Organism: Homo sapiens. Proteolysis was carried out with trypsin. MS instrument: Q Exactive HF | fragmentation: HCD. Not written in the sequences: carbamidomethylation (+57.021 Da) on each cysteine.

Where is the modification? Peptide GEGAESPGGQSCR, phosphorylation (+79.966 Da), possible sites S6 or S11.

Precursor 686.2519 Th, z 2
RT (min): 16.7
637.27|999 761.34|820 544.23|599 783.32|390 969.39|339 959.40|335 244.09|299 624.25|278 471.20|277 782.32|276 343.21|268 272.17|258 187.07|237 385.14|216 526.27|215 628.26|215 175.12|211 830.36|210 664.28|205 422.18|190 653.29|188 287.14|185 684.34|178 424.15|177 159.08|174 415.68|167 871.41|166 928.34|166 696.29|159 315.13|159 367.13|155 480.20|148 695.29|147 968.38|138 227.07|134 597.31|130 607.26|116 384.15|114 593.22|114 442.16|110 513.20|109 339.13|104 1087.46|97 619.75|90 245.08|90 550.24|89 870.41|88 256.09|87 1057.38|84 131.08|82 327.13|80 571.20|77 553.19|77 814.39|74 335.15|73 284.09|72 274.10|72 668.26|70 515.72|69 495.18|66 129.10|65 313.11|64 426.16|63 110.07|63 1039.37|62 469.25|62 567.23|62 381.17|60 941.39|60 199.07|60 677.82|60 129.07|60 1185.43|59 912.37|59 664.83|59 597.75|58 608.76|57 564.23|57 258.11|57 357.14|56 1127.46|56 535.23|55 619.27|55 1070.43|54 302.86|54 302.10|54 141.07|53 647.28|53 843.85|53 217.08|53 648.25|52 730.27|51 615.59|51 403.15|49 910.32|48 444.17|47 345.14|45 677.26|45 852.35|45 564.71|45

Modification at S6 explains y3 at 422.18, y6 at 664.28 and y7 at 761.34; modification at S11 does not. Modified at S6: GEGAES[+79.9663]PGGQSCR.

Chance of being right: 99%
Fragment annotation: internal GA (129.07), a2 (159.08), y1 (175.12), b2 (187.07), b3 (244.09), internal EGA (258.11), a4 (287.14), b4 (315.13), y2 (335.15), y7^2 (381.17), y8-H3PO4^2 (415.68), y3 (422.18), b5-H2O (426.16), b5 (444.17), y9-H3PO4^2 (480.20), b6-H3PO4 (513.20), y10-H3PO4^2 (515.72), y11-H3PO4^2 (544.23), y4 (550.24), y10^2 (564.71), y11^2 (593.22), y5 (607.26), y12-H3PO4^2 (608.76), p-H3PO4^2 (637.27), y6 (664.28), y7 (761.34), y8-H3PO4 (830.36), b10-H3PO4 (852.35), y8-H2O (910.32), y8 (928.34), y9-H3PO4 (959.40), y9-H2O (1039.37), y9 (1057.38), y11-H3PO4 (1087.46), y11 (1185.43)